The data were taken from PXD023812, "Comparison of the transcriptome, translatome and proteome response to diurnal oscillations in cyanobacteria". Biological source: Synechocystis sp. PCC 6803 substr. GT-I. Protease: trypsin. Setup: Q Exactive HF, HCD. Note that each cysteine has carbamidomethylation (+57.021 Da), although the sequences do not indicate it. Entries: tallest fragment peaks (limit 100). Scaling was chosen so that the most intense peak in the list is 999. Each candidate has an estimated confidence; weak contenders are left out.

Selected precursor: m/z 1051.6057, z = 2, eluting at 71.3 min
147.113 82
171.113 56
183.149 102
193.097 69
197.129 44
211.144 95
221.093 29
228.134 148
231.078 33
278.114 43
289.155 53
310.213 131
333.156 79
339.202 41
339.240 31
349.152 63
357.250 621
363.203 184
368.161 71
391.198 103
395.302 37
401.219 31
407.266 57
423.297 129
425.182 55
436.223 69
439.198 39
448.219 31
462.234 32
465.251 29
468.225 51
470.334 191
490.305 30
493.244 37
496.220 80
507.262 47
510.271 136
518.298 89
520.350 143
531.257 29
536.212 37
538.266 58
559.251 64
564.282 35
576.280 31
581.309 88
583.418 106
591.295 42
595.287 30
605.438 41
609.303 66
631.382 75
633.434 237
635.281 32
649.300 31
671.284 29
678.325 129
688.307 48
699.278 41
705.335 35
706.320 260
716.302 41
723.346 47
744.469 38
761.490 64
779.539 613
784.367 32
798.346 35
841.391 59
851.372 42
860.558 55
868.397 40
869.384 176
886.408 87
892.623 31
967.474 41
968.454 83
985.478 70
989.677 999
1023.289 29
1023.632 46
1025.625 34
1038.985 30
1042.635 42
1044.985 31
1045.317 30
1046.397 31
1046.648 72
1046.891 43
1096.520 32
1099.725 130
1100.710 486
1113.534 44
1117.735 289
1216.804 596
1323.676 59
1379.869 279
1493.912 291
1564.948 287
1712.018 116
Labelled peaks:
147.113 → y1 +K
357.250 → y3 +PI
470.334 → y4 +L
583.418 → y5 +L
779.539 → y7 +PV
892.623 → y8 +I
989.677 → y9 +P
1117.735 → y10 +Q
1216.804 → y11 +V
1379.869 → y12 +Y
1493.912 → y13 +N
1564.948 → y14 +A
1712.018 → y15 +F
171.113 → b2 +GL
228.134 → b3 +G
391.198 → b4 +Y
538.266 → b5 +F
609.303 → b6 +A
723.346 → b7 +N
886.408 → b8 +Y
985.478 → b9 +V
1113.534 → b10 +Q
1323.676 → b12 +PI
339.240 → y3-H2O
1100.710 → y10-NH3
591.295 → b6-H2O
705.335 → b7-H2O
706.320 → b7-NH3
868.397 → b8-H2O
869.384 → b8-NH3
967.474 → b9-H2O
968.454 → b9-NH3
1096.520 → b10-NH3
363.203 → a4
510.271 → a5
581.309 → a6
183.149 → int(PI-CO)
193.097 → int(GY-CO)
197.129 → int(PV)
211.144 → int(PI)
221.093 → int(GY)
278.114 → int(NY)
310.213 → int(IPV)
333.156 → int(FAN)
339.202 → int(QPI)
349.152 → int(ANY)
368.161 → int(GYF)
407.266 → int(PIPV)
423.297 → int(IPVL)
439.198 → int(GYFA)
448.219 → int(ANYV)
496.220 → int(YFAN)
520.350 → int(PIPVL)
633.434 → int(PIPVLL)
Peptide matches:
#1 GLGYFANYVQPIPVLLPIK - near certain, 99%
Molecular formula: C104H160N22O24; Monoisotopic mass: 2101.1976 Da; Precursor error: -0.4 ppm; Protein's organism: Synechocystis sp.; Residues the ladder does not order: G1-L2, P13-V14, P17-I18